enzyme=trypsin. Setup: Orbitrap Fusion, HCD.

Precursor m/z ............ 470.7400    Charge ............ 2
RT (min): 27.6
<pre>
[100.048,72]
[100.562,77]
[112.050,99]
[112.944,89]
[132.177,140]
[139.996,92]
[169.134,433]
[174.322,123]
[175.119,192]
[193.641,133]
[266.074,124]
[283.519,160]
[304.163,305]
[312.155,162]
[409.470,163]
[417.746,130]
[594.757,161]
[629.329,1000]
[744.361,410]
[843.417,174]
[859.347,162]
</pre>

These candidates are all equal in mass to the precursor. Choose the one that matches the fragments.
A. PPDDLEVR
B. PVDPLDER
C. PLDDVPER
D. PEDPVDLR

B fits best. Matched b and y fragment ions: 2 for A, 6 for B, 3 for C and 2 for D.

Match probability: 0.99
Fragment matches: y1 at 175.119 | y2 at 304.163 | y5 at 629.329 | y6 at 744.361 | y7 at 843.417 | b3 at 312.155 | a2 at 169.134